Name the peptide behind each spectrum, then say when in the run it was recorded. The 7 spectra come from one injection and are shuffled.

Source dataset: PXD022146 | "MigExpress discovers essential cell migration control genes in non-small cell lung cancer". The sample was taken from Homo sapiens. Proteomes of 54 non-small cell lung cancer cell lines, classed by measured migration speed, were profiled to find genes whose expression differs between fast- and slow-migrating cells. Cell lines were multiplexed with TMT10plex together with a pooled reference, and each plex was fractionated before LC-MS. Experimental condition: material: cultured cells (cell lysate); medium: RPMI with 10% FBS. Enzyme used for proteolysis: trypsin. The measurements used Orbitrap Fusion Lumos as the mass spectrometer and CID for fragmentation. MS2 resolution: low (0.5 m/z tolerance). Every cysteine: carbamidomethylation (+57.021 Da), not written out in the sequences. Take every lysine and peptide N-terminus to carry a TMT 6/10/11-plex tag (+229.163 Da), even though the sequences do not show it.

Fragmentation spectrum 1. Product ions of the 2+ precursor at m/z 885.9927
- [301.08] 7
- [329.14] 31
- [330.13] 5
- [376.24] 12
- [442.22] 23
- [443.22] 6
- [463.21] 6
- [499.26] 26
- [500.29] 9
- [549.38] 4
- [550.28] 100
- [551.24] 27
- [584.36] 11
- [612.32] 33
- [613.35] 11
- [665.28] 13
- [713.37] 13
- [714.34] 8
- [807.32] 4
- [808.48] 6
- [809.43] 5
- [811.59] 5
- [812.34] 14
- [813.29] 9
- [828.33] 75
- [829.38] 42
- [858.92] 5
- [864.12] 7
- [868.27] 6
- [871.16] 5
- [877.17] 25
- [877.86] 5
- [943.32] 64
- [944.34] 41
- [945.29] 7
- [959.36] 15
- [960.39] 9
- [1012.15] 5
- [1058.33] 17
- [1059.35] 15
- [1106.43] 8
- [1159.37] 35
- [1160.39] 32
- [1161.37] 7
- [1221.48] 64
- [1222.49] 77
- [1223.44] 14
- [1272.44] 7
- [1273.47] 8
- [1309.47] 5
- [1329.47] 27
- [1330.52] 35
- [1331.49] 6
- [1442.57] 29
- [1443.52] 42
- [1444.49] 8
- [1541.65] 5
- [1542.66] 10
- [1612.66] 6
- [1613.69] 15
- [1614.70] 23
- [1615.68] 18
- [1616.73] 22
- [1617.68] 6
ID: VLGITDMFDSSK
Reliability: almost certain
Labelled peaks:
- [301.08] 7 a1+
- [329.14] 31 b1+
- [330.13] 5 none
- [376.24] 12 y1+
- [442.22] 23 b2+
- [443.22] 6 b2+ iso1
- [463.21] 6 y2+
- [499.26] 26 b3+
- [500.29] 9 b3+ iso1
- [549.38] 4 none
- [550.28] 100 y3+
- [551.24] 27 y3+ iso1
- [584.36] 11 a4+
- [612.32] 33 b4+
- [613.35] 11 b4+ iso1
- [665.28] 13 y4+
- [713.37] 13 b5+
- [714.34] 8 b5+ iso1
- [807.32] 4 none
- [808.48] 6 none
- [809.43] 5 none
- [811.59] 5 none
- [812.34] 14 y5+
- [813.29] 9 y5+ iso1
- [828.33] 75 b6+
- [829.38] 42 b6+ iso1
- [858.92] 5 none
- [864.12] 7 none
- [868.27] 6 none
- [871.16] 5 none
- [877.17] 25 parent-H2O++
- [877.86] 5 none
- [943.32] 64 y6+
- [944.34] 41 y6+ iso1
- [945.29] 7 none
- [959.36] 15 b7+
- [960.39] 9 b7+ iso1
- [1012.15] 5 none
- [1058.33] 17 y7+
- [1059.35] 15 none
- [1106.43] 8 b8+
- [1159.37] 35 y8+
- [1160.39] 32 y8+ iso1
- [1161.37] 7 none
- [1221.48] 64 b9+
- [1222.49] 77 none
- [1223.44] 14 none
- [1272.44] 7 y9+
- [1273.47] 8 none
- [1309.47] 5 none
- [1329.47] 27 y10+
- [1330.52] 35 none
- [1331.49] 6 none
- [1442.57] 29 y11+
- [1443.52] 42 none
- [1444.49] 8 none
- [1541.65] 5 none
- [1542.66] 10 none
- [1612.66] 6 none
- [1613.69] 15 none
- [1614.70] 23 none
- [1615.68] 18 none
- [1616.73] 22 none
- [1617.68] 6 none
tR = 45.4 min

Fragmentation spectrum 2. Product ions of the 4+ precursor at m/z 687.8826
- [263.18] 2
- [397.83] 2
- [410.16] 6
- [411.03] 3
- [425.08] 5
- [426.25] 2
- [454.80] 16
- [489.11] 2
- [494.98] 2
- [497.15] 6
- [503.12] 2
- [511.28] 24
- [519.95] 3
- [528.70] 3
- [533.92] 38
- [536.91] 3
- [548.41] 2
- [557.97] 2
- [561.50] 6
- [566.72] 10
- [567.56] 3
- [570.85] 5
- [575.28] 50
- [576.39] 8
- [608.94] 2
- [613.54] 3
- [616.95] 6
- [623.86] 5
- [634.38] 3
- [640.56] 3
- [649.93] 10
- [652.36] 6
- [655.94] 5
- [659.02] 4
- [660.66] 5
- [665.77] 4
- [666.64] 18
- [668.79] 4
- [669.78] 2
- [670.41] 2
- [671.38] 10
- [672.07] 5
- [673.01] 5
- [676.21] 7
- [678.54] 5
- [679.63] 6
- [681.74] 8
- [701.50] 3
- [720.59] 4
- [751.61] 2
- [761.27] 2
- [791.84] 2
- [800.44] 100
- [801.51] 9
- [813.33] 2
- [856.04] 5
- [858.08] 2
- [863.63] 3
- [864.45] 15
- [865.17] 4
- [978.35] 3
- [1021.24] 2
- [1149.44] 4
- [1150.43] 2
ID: IHNAENIQPGEQKYEYK
Reliability: almost certain
Labelled peaks:
- [263.18] 2 none
- [397.83] 2 none
- [410.16] 6 none
- [411.03] 3 none
- [425.08] 5 none
- [426.25] 2 none
- [454.80] 16 b6++
- [489.11] 2 none
- [494.98] 2 none
- [497.15] 6 none
- [503.12] 2 none
- [511.28] 24 b7++
- [519.95] 3 none
- [528.70] 3 none
- [533.92] 38 y9+++
- [536.91] 3 none
- [548.41] 2 none
- [557.97] 2 none
- [561.50] 6 none
- [566.72] 10 b8-H2O++ or b8-NH3++
- [567.56] 3 none
- [570.85] 5 none
- [575.28] 50 b8++
- [576.39] 8 none
- [608.94] 2 none
- [613.54] 3 none
- [616.95] 6 none
- [623.86] 5 b9++
- [634.38] 3 none
- [640.56] 3 none
- [649.93] 10 none
- [652.36] 6 none
- [655.94] 5 none
- [659.02] 4 none
- [660.66] 5 none
- [665.77] 4 none
- [666.64] 18 none
- [668.79] 4 none
- [669.78] 2 none
- [670.41] 2 none
- [671.38] 10 none
- [672.07] 5 none
- [673.01] 5 none
- [676.21] 7 none
- [678.54] 5 none
- [679.63] 6 none
- [681.74] 8 none
- [701.50] 3 none
- [720.59] 4 none
- [751.61] 2 none
- [761.27] 2 none
- [791.84] 2 none
- [800.44] 100 y9++
- [801.51] 9 none
- [813.33] 2 none
- [856.04] 5 none
- [858.08] 2 none
- [863.63] 3 none
- [864.45] 15 y10++
- [865.17] 4 none
- [978.35] 3 none
- [1021.24] 2 none
- [1149.44] 4 none
- [1150.43] 2 none
tR = 21.1 min

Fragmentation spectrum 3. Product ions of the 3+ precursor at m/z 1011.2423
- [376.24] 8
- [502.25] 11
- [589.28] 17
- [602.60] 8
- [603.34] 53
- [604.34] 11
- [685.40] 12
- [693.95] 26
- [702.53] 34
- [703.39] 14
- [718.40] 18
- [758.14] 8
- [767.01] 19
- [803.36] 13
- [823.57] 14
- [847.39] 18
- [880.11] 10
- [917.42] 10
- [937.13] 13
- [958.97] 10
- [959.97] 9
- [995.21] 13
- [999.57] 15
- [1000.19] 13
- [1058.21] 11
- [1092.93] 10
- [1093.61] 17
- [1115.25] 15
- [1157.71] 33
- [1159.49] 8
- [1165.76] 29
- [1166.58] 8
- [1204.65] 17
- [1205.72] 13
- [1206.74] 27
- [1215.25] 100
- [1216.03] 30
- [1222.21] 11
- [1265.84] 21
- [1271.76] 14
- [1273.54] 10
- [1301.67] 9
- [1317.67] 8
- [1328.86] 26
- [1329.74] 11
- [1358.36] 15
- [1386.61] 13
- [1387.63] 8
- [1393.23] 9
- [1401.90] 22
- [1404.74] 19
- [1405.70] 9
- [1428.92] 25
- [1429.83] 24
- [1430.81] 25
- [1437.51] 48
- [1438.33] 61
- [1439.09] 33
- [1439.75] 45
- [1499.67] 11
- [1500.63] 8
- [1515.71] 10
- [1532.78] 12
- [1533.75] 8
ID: SNASLTNNQNLIQSLKEDLNK
Reliability: almost certain
Labelled peaks:
- [376.24] 8 y1+
- [502.25] 11 b3+
- [589.28] 17 b4+
- [602.60] 8 none
- [603.34] 53 y3+
- [604.34] 11 y3+ iso1
- [685.40] 12 none
- [693.95] 26 b11++
- [702.53] 34 none
- [703.39] 14 none
- [718.40] 18 y4+
- [758.14] 8 none
- [767.01] 19 y9++
- [803.36] 13 b6+
- [823.57] 14 y10++
- [847.39] 18 y5+
- [880.11] 10 y11++
- [917.42] 10 b7+
- [937.13] 13 y12++
- [958.97] 10 none
- [959.97] 9 none
- [995.21] 13 none
- [999.57] 15 none
- [1000.19] 13 none
- [1058.21] 11 y14++
- [1092.93] 10 none
- [1093.61] 17 b16++
- [1115.25] 15 y15++
- [1157.71] 33 b17++
- [1159.49] 8 b9+
- [1165.76] 29 y16++
- [1166.58] 8 none
- [1204.65] 17 y6+
- [1205.72] 13 y6+ iso1
- [1206.74] 27 none
- [1215.25] 100 b18++
- [1216.03] 30 none
- [1222.21] 11 y17++
- [1265.84] 21 y18++
- [1271.76] 14 b19++
- [1273.54] 10 b10+
- [1301.67] 9 y19++
- [1317.67] 8 y7+
- [1328.86] 26 b20++
- [1329.74] 11 none
- [1358.36] 15 y20++
- [1386.61] 13 b11+
- [1387.63] 8 b11+ iso1
- [1393.23] 9 none
- [1401.90] 22 none
- [1404.74] 19 y8+
- [1405.70] 9 y8+ iso1
- [1428.92] 25 none
- [1429.83] 24 none
- [1430.81] 25 none
- [1437.51] 48 none
- [1438.33] 61 none
- [1439.09] 33 none
- [1439.75] 45 none
- [1499.67] 11 b12+
- [1500.63] 8 b12+ iso1
- [1515.71] 10 none
- [1532.78] 12 y9+
- [1533.75] 8 y9+ iso1
tR = 43.6 min

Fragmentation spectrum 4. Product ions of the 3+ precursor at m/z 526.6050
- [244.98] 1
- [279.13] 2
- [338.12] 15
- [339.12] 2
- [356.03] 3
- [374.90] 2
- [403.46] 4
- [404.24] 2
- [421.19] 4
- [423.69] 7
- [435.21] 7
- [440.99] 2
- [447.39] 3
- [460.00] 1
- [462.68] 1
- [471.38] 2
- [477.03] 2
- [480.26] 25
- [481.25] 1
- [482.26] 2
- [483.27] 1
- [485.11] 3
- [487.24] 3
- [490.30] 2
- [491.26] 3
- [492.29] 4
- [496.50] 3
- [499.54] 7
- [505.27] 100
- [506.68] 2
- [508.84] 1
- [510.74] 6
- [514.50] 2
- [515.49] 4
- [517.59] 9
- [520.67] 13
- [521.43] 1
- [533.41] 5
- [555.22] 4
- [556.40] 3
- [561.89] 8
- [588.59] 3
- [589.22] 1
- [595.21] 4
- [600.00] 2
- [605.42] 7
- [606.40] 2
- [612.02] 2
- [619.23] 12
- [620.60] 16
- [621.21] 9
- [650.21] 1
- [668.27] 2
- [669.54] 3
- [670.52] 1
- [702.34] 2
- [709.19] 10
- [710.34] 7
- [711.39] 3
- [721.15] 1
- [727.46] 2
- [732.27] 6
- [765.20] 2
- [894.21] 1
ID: M[+15.9949]IELHNQEYR
Reliability: almost certain
Labelled peaks:
- [244.98] 1 none
- [279.13] 2 none
- [338.12] 15 y2+
- [339.12] 2 none
- [356.03] 3 none
- [374.90] 2 none
- [403.46] 4 none
- [404.24] 2 none
- [421.19] 4 none
- [423.69] 7 y6++
- [435.21] 7 b5++
- [440.99] 2 none
- [447.39] 3 none
- [460.00] 1 none
- [462.68] 1 none
- [471.38] 2 none
- [477.03] 2 none
- [480.26] 25 y7++
- [481.25] 1 none
- [482.26] 2 none
- [483.27] 1 none
- [485.11] 3 none
- [487.24] 3 none
- [490.30] 2 none
- [491.26] 3 none
- [492.29] 4 b6++
- [496.50] 3 none
- [499.54] 7 none
- [505.27] 100 none
- [506.68] 2 none
- [508.84] 1 none
- [510.74] 6 none
- [514.50] 2 none
- [515.49] 4 none
- [517.59] 9 none
- [520.67] 13 parent-H2O+++
- [521.43] 1 none
- [533.41] 5 none
- [555.22] 4 none
- [556.40] 3 none
- [561.89] 8 none
- [588.59] 3 none
- [589.22] 1 none
- [595.21] 4 y4+
- [600.00] 2 none
- [605.42] 7 none
- [606.40] 2 none
- [612.02] 2 none
- [619.23] 12 b3+
- [620.60] 16 b8++
- [621.21] 9 none
- [650.21] 1 none
- [668.27] 2 none
- [669.54] 3 none
- [670.52] 1 none
- [702.34] 2 none
- [709.19] 10 y5+
- [710.34] 7 none
- [711.39] 3 none
- [721.15] 1 none
- [727.46] 2 none
- [732.27] 6 b4+
- [765.20] 2 none
- [894.21] 1 none
tR = 18.3 min

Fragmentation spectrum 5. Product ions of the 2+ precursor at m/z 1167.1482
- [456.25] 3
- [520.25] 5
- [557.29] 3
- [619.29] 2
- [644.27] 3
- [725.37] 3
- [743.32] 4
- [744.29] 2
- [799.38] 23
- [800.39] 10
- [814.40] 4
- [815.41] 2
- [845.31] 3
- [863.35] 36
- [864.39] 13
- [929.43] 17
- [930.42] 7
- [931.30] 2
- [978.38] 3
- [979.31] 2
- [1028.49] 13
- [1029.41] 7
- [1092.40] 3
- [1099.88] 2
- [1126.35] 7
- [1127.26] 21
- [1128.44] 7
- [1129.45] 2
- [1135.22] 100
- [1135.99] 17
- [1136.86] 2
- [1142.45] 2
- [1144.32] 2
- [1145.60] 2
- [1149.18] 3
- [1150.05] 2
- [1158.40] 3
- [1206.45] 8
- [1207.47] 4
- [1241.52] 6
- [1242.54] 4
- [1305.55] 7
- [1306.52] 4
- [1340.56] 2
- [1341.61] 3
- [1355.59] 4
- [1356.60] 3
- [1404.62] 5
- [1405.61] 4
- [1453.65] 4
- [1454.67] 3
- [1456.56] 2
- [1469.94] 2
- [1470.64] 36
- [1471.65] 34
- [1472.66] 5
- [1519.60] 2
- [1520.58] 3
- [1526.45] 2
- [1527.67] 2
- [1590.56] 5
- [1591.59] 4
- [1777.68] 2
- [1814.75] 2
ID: LITSVADVVNNDPM[+15.9949]VGSK
Reliability: almost certain
Labelled peaks:
- [456.25] 3 b2+
- [520.25] 5 y3+
- [557.29] 3 b3+
- [619.29] 2 y4+
- [644.27] 3 b4+
- [725.37] 3 b5-H2O+
- [743.32] 4 b5+
- [744.29] 2 b5+ iso1
- [799.38] 23 none
- [800.39] 10 none
- [814.40] 4 b6+
- [815.41] 2 b6+ iso1
- [845.31] 3 none
- [863.35] 36 y6+
- [864.39] 13 y6+ iso1
- [929.43] 17 b7+
- [930.42] 7 b7+ iso1
- [931.30] 2 none
- [978.38] 3 y7+
- [979.31] 2 y7+ iso1
- [1028.49] 13 b8+
- [1029.41] 7 b8+ iso1
- [1092.40] 3 y8+
- [1099.88] 2 none
- [1126.35] 7 none
- [1127.26] 21 none
- [1128.44] 7 none
- [1129.45] 2 none
- [1135.22] 100 none
- [1135.99] 17 none
- [1136.86] 2 none
- [1142.45] 2 none
- [1144.32] 2 none
- [1145.60] 2 none
- [1149.18] 3 none
- [1150.05] 2 none
- [1158.40] 3 none
- [1206.45] 8 y9+
- [1207.47] 4 y9+ iso1
- [1241.52] 6 b10+
- [1242.54] 4 b10+ iso1
- [1305.55] 7 y10+
- [1306.52] 4 y10+ iso1
- [1340.56] 2 none
- [1341.61] 3 none
- [1355.59] 4 b11+
- [1356.60] 3 b11+ iso1
- [1404.62] 5 y11+
- [1405.61] 4 y11+ iso1
- [1453.65] 4 b12-NH3+
- [1454.67] 3 b12-NH3+ iso1
- [1456.56] 2 none
- [1469.94] 2 none
- [1470.64] 36 b12+
- [1471.65] 34 b12+ iso1
- [1472.66] 5 none
- [1519.60] 2 y12+
- [1520.58] 3 none
- [1526.45] 2 none
- [1527.67] 2 none
- [1590.56] 5 y13+
- [1591.59] 4 y13+ iso1
- [1777.68] 2 none
- [1814.75] 2 none
tR = 39.8 min

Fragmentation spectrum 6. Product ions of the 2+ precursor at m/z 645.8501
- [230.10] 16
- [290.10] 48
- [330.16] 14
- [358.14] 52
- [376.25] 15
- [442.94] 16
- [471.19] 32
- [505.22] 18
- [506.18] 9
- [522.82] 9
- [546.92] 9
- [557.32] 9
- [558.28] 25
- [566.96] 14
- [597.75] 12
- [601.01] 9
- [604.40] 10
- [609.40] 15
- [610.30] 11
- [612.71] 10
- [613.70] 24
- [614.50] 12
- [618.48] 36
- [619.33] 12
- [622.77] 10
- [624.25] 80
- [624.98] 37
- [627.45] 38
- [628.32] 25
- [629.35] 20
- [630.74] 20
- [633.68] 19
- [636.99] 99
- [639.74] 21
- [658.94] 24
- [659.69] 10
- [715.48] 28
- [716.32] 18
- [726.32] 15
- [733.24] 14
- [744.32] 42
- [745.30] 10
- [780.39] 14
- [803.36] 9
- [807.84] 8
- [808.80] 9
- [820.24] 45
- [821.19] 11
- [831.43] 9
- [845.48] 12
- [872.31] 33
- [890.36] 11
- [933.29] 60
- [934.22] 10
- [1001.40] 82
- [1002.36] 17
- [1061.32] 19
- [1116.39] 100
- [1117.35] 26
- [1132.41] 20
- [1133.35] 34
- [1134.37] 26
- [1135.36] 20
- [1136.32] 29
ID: QLSSVQEDR
Reliability: almost certain
Labelled peaks:
- [230.10] 16 none
- [290.10] 48 y2+
- [330.16] 14 a1+
- [358.14] 52 b1+
- [376.25] 15 none
- [442.94] 16 none
- [471.19] 32 b2+
- [505.22] 18 none
- [506.18] 9 none
- [522.82] 9 none
- [546.92] 9 none
- [557.32] 9 none
- [558.28] 25 b3+
- [566.96] 14 none
- [597.75] 12 none
- [601.01] 9 none
- [604.40] 10 none
- [609.40] 15 none
- [610.30] 11 none
- [612.71] 10 none
- [613.70] 24 none
- [614.50] 12 none
- [618.48] 36 none
- [619.33] 12 none
- [622.77] 10 none
- [624.25] 80 none
- [624.98] 37 none
- [627.45] 38 none
- [628.32] 25 none
- [629.35] 20 none
- [630.74] 20 none
- [633.68] 19 none
- [636.99] 99 parent-H2O++
- [639.74] 21 none
- [658.94] 24 none
- [659.69] 10 none
- [715.48] 28 none
- [716.32] 18 none
- [726.32] 15 b5-H2O+
- [733.24] 14 y6+
- [744.32] 42 b5+
- [745.30] 10 b5+ iso1
- [780.39] 14 none
- [803.36] 9 none
- [807.84] 8 none
- [808.80] 9 none
- [820.24] 45 y7+
- [821.19] 11 y7+ iso1
- [831.43] 9 none
- [845.48] 12 none
- [872.31] 33 b6+
- [890.36] 11 none
- [933.29] 60 y8+
- [934.22] 10 y8+ iso1
- [1001.40] 82 b7+
- [1002.36] 17 b7+ iso1
- [1061.32] 19 none
- [1116.39] 100 b8+
- [1117.35] 26 b8+ iso1
- [1132.41] 20 none
- [1133.35] 34 none
- [1134.37] 26 none
- [1135.36] 20 none
- [1136.32] 29 none
tR = 15.5 min

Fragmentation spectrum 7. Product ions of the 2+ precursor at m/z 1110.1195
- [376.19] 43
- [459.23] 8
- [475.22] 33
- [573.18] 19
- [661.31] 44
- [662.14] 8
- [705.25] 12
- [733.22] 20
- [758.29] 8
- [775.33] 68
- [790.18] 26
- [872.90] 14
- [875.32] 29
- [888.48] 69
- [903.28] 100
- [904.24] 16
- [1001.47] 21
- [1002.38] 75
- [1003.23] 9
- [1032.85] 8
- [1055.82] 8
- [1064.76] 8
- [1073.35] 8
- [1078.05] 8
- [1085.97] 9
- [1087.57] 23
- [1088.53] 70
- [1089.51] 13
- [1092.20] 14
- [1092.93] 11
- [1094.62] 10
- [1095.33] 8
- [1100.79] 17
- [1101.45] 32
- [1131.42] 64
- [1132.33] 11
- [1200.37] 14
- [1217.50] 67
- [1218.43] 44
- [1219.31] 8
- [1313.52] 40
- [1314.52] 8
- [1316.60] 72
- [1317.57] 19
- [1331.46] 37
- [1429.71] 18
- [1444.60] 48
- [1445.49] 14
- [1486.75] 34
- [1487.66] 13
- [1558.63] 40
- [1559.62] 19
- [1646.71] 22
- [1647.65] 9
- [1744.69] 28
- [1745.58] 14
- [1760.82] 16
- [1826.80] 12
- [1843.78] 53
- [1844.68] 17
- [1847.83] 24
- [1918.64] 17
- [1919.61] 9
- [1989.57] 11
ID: AASNCGIVESILNWVK
Reliability: almost certain
Labelled peaks:
- [376.19] 43 y1+
- [459.23] 8 b3+
- [475.22] 33 y2+
- [573.18] 19 b4+
- [661.31] 44 y3+
- [662.14] 8 y3+ iso1
- [705.25] 12 a5+
- [733.22] 20 b5+
- [758.29] 8 y4-NH3+
- [775.33] 68 y4+
- [790.18] 26 b6+
- [872.90] 14 none
- [875.32] 29 a7+
- [888.48] 69 y5+
- [903.28] 100 b7+
- [904.24] 16 b7+ iso1
- [1001.47] 21 y6+
- [1002.38] 75 b8+
- [1003.23] 9 b8+ iso1
- [1032.85] 8 none
- [1055.82] 8 none
- [1064.76] 8 none
- [1073.35] 8 none
- [1078.05] 8 none
- [1085.97] 9 none
- [1087.57] 23 none
- [1088.53] 70 y7+
- [1089.51] 13 y7+ iso1
- [1092.20] 14 none
- [1092.93] 11 none
- [1094.62] 10 none
- [1095.33] 8 none
- [1100.79] 17 parent-H2O++
- [1101.45] 32 none
- [1131.42] 64 b9+
- [1132.33] 11 b9+ iso1
- [1200.37] 14 b10-H2O+
- [1217.50] 67 y8+
- [1218.43] 44 none
- [1219.31] 8 none
- [1313.52] 40 b11-H2O+
- [1314.52] 8 none
- [1316.60] 72 y9+
- [1317.57] 19 y9+ iso1
- [1331.46] 37 b11+
- [1429.71] 18 y10+
- [1444.60] 48 b12+
- [1445.49] 14 b12+ iso1
- [1486.75] 34 y11+
- [1487.66] 13 y11+ iso1
- [1558.63] 40 b13+
- [1559.62] 19 b13+ iso1
- [1646.71] 22 y12+
- [1647.65] 9 y12+ iso1
- [1744.69] 28 b14+
- [1745.58] 14 b14+ iso1
- [1760.82] 16 y13+
- [1826.80] 12 b15-NH3+
- [1843.78] 53 b15+
- [1844.68] 17 b15+ iso1
- [1847.83] 24 y14+
- [1918.64] 17 none
- [1919.61] 9 none
- [1989.57] 11 none
tR = 56.9 min